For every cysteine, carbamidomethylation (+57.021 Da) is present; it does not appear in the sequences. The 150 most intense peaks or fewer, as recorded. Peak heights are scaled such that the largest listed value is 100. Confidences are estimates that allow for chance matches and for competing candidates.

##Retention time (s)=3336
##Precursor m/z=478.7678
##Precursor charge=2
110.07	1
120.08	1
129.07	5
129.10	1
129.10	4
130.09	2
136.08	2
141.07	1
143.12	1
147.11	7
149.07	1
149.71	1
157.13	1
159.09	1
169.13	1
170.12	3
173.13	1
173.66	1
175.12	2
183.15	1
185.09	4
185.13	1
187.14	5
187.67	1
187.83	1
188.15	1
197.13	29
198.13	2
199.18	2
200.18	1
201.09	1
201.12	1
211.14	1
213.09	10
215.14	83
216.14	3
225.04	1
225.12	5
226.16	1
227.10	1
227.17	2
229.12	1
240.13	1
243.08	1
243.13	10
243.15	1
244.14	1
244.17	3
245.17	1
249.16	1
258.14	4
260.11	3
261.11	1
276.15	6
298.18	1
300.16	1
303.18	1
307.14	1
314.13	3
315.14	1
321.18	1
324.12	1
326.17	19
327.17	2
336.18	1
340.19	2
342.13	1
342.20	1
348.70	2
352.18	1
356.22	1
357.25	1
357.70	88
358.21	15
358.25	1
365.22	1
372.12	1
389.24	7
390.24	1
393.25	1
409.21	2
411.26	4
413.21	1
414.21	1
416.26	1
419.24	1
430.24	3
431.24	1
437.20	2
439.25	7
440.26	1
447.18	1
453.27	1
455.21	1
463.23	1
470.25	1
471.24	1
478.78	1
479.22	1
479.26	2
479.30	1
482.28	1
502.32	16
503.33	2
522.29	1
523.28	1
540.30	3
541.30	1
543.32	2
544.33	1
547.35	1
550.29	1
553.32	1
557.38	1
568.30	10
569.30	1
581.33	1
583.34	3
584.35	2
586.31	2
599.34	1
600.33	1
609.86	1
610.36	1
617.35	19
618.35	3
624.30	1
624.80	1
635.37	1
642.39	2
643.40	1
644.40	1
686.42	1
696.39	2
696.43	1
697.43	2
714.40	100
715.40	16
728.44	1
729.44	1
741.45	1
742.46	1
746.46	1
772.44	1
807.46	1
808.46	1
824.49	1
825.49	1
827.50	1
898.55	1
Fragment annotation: y1 = 147.11, y2 = 276.15, y3 = 389.24, y4 = 502.32, y5 = 617.35, y6 = 714.40, y6²⁺ = 357.70, b2 = 243.13, b3 = 340.19, b4 = 455.21, b5 = 568.30, y1-H2O = 129.10, y1-NH3 = 130.09, y2-H2O = 258.14, y5-H2O = 599.34, y5-NH3 = 600.33, y6-H2O = 696.39, y6-H2O²⁺ = 348.70, b2-H2O = 225.12, b4-H2O = 437.20, b5-H2O = 550.29, a2 = 215.14, a5 = 540.30, p-NH3²⁺ = 470.25, int IP-CO = 183.15, int PD-CO = 185.09, int LL-CO = 199.18, int DL-CO = 201.12, int IP = 211.14, int PD = 213.09, int LL = 227.17, int DL = 229.12, int IPD = 326.17, int DLL = 342.20, int LLE = 356.22, int IPDL = 439.25, int DLLE = 471.24, int LL-CO iso1 = 200.18, a2 iso1 = 216.14, b2 iso1 = 244.14, int IPD iso1 = 327.17, y6²⁺ iso1 = 358.21, y3 iso1 = 390.24, int IPDL iso1 = 440.26, y4 iso1 = 503.33, a5 iso1 = 541.30, b5 iso1 = 569.30, y5 iso1 = 618.35, y6 iso1 = 715.40
Top hit: EIPDLLEK
Estimated confidence: 99%
Calculated monoisotopic mass: 955.5226 Da; Error: -1.6 ppm; Matched intensity: 79%; Order not shown by the fragments: E1-I2

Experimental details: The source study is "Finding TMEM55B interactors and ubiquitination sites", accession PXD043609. Species: Homo sapiens. Sample conditions: strain: U2OS; material: cells; genotype: overexpression of TMEM55B-GFP; extract: GFP immunoprecipitation, gel bands. The digestion used trypsin. Tandem mass spectra were obtained on Orbitrap Fusion Lumos by means of HCD fragmentation.